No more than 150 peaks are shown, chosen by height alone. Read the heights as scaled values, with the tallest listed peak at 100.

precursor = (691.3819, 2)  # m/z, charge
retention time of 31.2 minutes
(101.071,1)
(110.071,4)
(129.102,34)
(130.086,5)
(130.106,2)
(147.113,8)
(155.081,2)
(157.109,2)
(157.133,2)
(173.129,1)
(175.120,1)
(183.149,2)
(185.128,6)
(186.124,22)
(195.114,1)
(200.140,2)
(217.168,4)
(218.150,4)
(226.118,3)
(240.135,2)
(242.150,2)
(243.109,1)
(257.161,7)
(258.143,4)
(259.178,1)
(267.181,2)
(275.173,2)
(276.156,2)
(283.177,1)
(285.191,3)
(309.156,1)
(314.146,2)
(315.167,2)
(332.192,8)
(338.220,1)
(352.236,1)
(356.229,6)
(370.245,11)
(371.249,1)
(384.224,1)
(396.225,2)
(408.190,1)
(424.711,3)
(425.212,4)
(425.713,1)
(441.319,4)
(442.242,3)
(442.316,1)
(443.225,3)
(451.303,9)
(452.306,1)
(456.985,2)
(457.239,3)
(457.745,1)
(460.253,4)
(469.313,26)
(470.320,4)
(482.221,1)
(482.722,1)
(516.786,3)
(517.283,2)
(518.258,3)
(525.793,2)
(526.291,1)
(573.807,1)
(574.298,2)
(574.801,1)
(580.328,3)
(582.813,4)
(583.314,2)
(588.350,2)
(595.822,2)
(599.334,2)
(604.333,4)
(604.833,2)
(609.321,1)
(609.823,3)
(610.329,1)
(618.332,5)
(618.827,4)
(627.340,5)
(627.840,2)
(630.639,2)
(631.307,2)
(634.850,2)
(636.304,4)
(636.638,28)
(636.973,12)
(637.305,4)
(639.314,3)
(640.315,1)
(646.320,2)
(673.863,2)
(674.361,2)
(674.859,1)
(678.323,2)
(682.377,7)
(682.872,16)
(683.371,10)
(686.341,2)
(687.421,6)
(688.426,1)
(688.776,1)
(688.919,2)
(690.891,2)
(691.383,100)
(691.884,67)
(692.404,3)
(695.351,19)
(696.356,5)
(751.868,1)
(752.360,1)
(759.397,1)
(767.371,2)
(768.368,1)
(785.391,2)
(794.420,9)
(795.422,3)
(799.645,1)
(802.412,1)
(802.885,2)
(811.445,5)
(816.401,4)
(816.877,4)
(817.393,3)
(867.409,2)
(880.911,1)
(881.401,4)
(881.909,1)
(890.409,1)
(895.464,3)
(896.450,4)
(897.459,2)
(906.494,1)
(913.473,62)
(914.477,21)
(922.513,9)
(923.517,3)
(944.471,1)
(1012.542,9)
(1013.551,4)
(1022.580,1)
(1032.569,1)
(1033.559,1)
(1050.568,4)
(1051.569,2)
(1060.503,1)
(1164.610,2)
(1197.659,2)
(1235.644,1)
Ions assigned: 147.113 y1; 218.150 y2; 332.192 y3; 460.253 y4; 588.350 y5; 687.421 y6; 580.328 b4; 695.351 b5; 794.420 b6; 922.513 b7; 1050.568 b8; 525.793 b8++; 1164.610 b9; 582.813 b9++; 1235.644 b10; 618.332 b10++; 129.102 y1-H2O; 130.086 y1-NH3; 200.140 y2-H2O; 315.167 y3-NH3; 442.242 y4-H2O; 443.225 y4-NH3; 604.333 y10-H2O++; 678.323 b5-NH3; 1032.569 b8-H2O; 1033.559 b8-NH3; 516.786 b8-H2O++; 573.807 b9-H2O++; 574.298 b9-NH3++; 609.321 b10-H2O++; 609.823 b10-NH3++; 1022.580 a8; 682.377 prec-H2O++; 682.872 prec-NH3++; 691.383 prec++; 314.146 int QNA; 356.229 int VKQ; 101.071 Q immonium; 130.106 y1-H2O 13C; 517.283 b8-H2O++ 13C; 526.291 b8++ 13C; 574.801 b9-NH3++ 13C; 583.314 b9++ 13C; 604.833 y10-H2O++ 13C; 610.329 b10-NH3++ 13C; 683.371 prec-NH3++ 13C; 688.426 y6 13C; 691.884 prec++ 13C; 696.356 b5 13C; 795.422 b6 13C; 923.517 b7 13C; 1051.569 b8 13C
Interpretation: RFYLDVKQNAK (almost certain)
Monoisotopic mass: 1380.7514 Da | Intensity explained: 50% | Cleavages seen: 7 of 10 | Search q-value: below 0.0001 | Measured neutral mass: 1380.749 Da

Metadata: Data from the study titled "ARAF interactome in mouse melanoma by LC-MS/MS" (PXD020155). Sample from Mus musculus. The sample: strain: NRAS-mutated mouse melanoma cells; material: cultured melanoma cells; medium: HAM F-12 with 10% fetal bovine serum; extract: anti-ARAF immunoprecipitation, on-bead tryptic digest. Digestion: trypsin. Acquisition: HCD on Q Exactive HF-X.